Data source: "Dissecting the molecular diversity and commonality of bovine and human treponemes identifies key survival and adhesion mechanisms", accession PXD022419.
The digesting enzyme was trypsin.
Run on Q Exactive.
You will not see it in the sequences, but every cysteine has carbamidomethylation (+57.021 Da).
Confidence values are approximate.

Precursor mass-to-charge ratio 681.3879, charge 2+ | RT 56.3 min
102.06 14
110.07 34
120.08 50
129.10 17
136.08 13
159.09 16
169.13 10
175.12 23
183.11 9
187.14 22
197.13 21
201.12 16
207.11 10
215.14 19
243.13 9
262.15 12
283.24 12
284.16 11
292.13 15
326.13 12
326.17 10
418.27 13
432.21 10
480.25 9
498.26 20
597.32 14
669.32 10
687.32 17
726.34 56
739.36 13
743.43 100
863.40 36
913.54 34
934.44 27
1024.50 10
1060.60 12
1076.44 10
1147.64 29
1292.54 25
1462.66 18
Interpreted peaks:
743.43 y7
120.08 immonium F
913.54 y9
1147.64 y11
187.14 a2
197.13 b2-H2O
215.14 b2
129.10 y1-H2O
292.13 internal SFG
597.32 internal PVETAV
102.06 immonium E
418.27 y4
1060.60 y10
284.16 b3-H2O
326.17 internal PVE
Proposed peptide: LTSFGLPVETAVK - 0.90
Calculated mass: 1360.7602 Da
Precursor mass error: +0.8 ppm
Share of listed intensity explained: 46%
Cleavages seen: 5 of 12
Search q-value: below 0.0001
Protein match: N-acetylglucosamine-6-phosphate deacetylase (nagA, A0A0B7H168)
Location: 329-341
Measured neutral mass: 1360.761 Da
Another precursor seems to contribute: EVTEANLIENFGIENDAHGGNWHR (4+), giving y1 175.12, y3 498.26, y5 669.32, y6 726.34, y7 863.40, y8 934.44, y13 1462.66